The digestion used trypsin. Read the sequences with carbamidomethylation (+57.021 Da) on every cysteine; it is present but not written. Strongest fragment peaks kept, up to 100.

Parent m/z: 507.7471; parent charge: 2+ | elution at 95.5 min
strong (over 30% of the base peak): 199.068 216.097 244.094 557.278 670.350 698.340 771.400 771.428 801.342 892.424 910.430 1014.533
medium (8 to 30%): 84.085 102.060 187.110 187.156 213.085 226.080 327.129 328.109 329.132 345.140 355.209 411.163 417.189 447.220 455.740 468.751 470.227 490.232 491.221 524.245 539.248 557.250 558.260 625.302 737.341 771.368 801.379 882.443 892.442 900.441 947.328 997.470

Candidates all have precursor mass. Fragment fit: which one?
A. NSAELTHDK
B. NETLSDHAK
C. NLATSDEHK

Chosen: B (NETLSDHAK). Matched ions (b and y): 1 for A, 6 for B and 1 for C.

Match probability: 0.99
Ion assignments:
216.10: a(2)
226.08: b(2)-H2O
244.09: b(2)
327.13: b(3)-H2O
328.11: b(3)-NH3
345.14: b(3)
355.21: y(3)
411.16: int(SDHA)
670.35: y(6)
771.40: y(7)
882.44: y(8)-H2O
900.44: y(8)